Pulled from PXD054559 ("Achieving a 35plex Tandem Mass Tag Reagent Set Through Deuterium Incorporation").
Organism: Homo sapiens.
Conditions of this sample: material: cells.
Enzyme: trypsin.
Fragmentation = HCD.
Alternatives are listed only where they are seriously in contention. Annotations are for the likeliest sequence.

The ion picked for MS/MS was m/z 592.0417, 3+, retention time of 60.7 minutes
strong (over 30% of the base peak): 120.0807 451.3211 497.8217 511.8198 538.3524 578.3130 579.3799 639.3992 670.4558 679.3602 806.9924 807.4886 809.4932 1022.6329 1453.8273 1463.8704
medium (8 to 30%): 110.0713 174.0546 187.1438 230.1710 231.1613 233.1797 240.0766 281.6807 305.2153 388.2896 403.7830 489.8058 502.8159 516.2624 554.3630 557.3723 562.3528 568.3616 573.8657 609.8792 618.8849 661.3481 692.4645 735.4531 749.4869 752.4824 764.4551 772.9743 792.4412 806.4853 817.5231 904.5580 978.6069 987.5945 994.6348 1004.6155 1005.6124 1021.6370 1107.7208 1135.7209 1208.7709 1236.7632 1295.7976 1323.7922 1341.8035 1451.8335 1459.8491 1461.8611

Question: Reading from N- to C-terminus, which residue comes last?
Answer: K, that is, lysine.

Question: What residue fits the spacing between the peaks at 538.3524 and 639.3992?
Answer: The step is 101.0468; threonine (T) has residue mass 101.0477 and matches it.

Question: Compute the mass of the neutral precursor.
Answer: 1773.103 Da, found by subtracting 1.00728 from the m/z and multiplying the difference by 3.

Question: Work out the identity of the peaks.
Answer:
* 120.08 = imm. F
* 231.16 = b1++
* 305.22 = cleaved tag
* 451.32 = y1+
* 502.82 = b6-H2O++
* 511.82 = b6++
* 538.35 = y2+
* 557.37 = b2-NH3+
* 568.36 = b7++
* 609.88 = b8-H2O++
* 618.88 = b8++
* 639.40 = y3+
* 670.46 = b3-NH3+
* 735.45 = y4-NH3+
* 752.48 = y4+
* 817.52 = b4-NH3+
* 904.56 = b5-NH3+
* 994.63 = a6+
* 1004.62 = b6-H2O+
* 1005.61 = b6-NH3+
* 1022.63 = b6+
* 1107.72 = a7+
* 1135.72 = b7+
* 1208.77 = a8+
* 1236.76 = b8+
* 1295.80 = y9-H2O+
* 1323.79 = b9+

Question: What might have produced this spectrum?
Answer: (tmtpro)-RLIFSTITSK(tmtpro), probability 0.99

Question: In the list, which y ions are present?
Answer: y1, y2, y3 and y4.

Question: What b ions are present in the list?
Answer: b1, b6, b7, b8 and b9.

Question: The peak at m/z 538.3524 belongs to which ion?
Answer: The signal at m/z 538.3524 is annotated y2+: the last 2 residues (SK), charge 1+.

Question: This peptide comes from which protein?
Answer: 26S proteasome regulatory subunit 6B (PSMC4, P43686), residues 342 to 351.